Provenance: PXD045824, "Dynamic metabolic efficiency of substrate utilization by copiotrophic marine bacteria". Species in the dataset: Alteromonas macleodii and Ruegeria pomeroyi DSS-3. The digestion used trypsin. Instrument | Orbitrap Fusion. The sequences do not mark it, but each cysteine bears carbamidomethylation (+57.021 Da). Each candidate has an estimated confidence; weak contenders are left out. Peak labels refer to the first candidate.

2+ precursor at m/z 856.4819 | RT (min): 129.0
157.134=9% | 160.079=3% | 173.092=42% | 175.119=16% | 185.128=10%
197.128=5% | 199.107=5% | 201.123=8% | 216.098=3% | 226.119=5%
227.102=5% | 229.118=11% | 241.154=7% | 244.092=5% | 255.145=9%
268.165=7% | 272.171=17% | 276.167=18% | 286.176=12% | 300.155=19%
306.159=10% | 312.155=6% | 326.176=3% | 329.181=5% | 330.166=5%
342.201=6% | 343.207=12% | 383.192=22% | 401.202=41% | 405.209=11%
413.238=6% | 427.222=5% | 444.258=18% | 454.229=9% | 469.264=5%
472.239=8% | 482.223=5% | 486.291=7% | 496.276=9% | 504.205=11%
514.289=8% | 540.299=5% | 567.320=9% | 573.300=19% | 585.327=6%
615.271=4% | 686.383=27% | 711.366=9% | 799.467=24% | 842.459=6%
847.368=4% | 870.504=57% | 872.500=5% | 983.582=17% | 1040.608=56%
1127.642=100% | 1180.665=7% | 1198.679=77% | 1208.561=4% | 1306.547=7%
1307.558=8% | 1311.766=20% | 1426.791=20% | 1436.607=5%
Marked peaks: y1 +R at 175.12, y2 +P at 272.17, y3 +A at 343.21, y4 +T at 444.26, y5 +E at 573.30, y6 +L at 686.38, y7 +I at 799.47, y8 +A at 870.50, y9 +I at 983.58, y10 +G at 1040.61, y11 +S at 1127.64, y12 +A at 1198.68, y13 +L at 1311.77, y14 +D at 1426.79, b2 +TA at 173.09, b3 +L at 286.18, b4 +D at 401.20, b5 +L at 514.29, b6 +A at 585.33, b9 +SGI at 842.46, y2-NH3 at 255.15, y12-H2O at 1180.67, b3-H2O at 268.17, b4-H2O at 383.19, b5-H2O at 496.28, b8-H2O at 711.37, a5 at 486.29, int. AL-CO at 157.13, int. AL at 185.13, int. LD-CO at 201.12, int. ASG at 216.10, int. LD at 229.12, int. ALD at 300.16, int. LASG at 329.18, int. LDL at 342.20, int. ALDL at 413.24
First choice: TALDLASGIAILETAPR
Reliability: near certain
Molecular formula: C75H130N20O25
Monoisotopic mass: 1710.9516 Da
Error: -1.4 ppm
Matched intensity: 80%
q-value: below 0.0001
Protein: UvrABC system protein A (uvrA, Q5LRB1)
Protein positions: 226-242
Neutral mass: 1710.949 Da